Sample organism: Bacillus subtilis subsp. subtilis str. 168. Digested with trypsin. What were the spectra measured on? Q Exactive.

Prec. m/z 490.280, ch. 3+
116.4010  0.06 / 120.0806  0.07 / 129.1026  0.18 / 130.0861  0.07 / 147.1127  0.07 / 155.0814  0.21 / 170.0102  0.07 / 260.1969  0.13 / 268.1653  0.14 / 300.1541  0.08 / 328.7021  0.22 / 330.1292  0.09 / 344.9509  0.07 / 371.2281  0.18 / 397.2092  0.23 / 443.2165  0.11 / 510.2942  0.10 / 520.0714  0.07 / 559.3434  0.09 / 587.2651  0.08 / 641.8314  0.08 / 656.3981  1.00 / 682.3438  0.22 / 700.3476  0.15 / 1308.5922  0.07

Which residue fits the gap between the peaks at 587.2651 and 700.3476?
A difference of 113.0825 is observed; it matches leucine or isoleucine (L/I), residue mass 113.0841.

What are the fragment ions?
y1-H2O 129.1026
y1-NH3 130.0861
y1 147.1127
internal PG 155.0814
y2 260.1969
internal IPG 268.1653
internal GIE 300.1541
y6++ 328.7021
internal AEE 330.1292
y3-H2O 371.2281
internal PGIE 397.2092
internal AEEL 443.2165
internal PGIEL 510.2942
y5 559.3434
b5 587.2651
y6 656.3981
b6-H2O 682.3438
b6 700.3476

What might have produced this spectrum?
EKAEELIPGIELK
Match probability: 99%

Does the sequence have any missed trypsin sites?
1, on the C-terminal side of K2.

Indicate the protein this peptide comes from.
Type II restriction enzyme BsuMI component YdiR (ydiR, O35025), residues 150 to 162.

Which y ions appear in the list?
y1, y2, y5 and y6.

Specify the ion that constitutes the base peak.
Peak m/z 656.3981 -> y6: the last 6 residues (PGIELK), charge 1+.